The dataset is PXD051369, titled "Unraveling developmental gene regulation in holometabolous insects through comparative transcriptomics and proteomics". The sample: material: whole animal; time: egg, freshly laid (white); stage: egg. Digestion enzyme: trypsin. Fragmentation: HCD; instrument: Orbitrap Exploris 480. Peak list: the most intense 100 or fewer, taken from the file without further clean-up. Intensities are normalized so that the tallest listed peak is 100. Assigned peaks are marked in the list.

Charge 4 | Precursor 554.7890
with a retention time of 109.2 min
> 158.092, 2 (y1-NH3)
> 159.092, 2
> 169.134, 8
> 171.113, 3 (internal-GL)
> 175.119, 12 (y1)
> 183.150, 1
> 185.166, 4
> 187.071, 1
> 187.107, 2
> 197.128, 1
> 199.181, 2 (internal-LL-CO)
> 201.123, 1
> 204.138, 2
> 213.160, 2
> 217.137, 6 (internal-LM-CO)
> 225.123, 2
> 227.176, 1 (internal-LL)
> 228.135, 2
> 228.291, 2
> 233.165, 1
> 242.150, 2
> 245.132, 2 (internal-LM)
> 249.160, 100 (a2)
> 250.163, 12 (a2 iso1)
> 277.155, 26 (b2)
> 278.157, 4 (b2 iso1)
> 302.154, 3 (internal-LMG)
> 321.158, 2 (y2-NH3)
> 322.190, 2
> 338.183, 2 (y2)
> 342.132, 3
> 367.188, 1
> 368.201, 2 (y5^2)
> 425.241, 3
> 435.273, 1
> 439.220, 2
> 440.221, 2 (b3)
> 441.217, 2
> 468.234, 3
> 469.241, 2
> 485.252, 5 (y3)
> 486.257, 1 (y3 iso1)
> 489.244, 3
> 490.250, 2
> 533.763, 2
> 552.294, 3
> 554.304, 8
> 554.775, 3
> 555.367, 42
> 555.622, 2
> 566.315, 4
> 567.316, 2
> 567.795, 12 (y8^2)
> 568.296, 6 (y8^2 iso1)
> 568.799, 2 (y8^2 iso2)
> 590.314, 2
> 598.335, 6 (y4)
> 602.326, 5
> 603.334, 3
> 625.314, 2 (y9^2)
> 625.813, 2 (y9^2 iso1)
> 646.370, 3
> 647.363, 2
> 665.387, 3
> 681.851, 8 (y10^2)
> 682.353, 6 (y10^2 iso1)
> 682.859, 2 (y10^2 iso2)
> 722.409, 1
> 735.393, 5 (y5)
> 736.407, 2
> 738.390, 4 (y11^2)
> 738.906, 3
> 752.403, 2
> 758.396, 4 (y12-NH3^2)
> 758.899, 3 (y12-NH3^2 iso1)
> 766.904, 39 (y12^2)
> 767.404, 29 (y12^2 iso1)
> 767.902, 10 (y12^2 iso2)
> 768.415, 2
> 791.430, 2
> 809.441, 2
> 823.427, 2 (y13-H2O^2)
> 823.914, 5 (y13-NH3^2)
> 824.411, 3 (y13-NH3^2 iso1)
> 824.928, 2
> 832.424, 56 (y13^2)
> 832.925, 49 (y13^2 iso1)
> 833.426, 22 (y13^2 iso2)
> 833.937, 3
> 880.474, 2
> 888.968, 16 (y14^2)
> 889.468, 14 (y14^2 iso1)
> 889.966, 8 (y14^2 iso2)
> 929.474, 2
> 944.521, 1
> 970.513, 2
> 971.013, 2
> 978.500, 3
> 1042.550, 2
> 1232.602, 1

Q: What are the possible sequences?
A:
- YIYLMGLLDRNEHLFYR | very high, 99%

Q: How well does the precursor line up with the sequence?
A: Against the calculated m/z of 554.7885, the error is +0.9 ppm.

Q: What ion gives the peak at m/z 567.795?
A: m/z 567.795 is identified as y8^2, representing the last 8 residues (RNEHLFYR), charge 2+.